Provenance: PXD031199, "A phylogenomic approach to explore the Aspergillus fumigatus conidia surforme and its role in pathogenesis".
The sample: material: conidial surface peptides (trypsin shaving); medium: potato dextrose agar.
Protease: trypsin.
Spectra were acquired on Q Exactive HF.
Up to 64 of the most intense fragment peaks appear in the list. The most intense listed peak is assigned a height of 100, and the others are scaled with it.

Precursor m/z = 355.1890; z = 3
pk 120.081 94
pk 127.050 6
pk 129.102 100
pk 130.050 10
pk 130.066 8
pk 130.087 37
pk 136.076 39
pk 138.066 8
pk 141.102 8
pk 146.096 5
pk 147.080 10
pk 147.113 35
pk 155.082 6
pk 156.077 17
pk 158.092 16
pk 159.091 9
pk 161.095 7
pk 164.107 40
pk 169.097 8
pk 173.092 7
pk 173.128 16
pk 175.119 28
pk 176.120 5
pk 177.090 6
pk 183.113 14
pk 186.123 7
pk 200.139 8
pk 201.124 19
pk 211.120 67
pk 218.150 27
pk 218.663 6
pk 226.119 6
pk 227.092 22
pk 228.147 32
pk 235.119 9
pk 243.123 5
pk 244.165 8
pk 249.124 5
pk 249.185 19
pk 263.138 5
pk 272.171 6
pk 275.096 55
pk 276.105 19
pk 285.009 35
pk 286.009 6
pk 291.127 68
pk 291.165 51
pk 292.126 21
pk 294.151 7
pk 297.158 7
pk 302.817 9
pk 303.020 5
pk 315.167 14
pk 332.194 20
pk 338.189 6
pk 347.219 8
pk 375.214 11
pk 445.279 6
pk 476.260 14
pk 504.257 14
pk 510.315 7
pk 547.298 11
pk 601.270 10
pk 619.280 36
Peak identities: 120.08 is Imm-F, 129.10 is y1-H2O, 130.09 is y1-NH3, 147.11 is y1, 200.14 is y2-H2O, 201.12 is y2-NH3, 211.12 is b2-NH3, 218.15 is y2, 228.15 is b2, 315.17 is y3-NH3, 332.19 is y3, 347.22 is a3, 375.21 is b3, 445.28 is y4, 476.26 is a4, 504.26 is b4, 601.27 is b5-H2O, 619.28 is b5
Best candidate: ARFEDLNAK
P(correct): 99%
Formula: C46H74N14O15
Calculated monoisotopic mass: 1062.5458 Da
Explained intensity: 45%
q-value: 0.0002
Observed mass: 1062.545 Da
Stretches of unproven order: A1-R2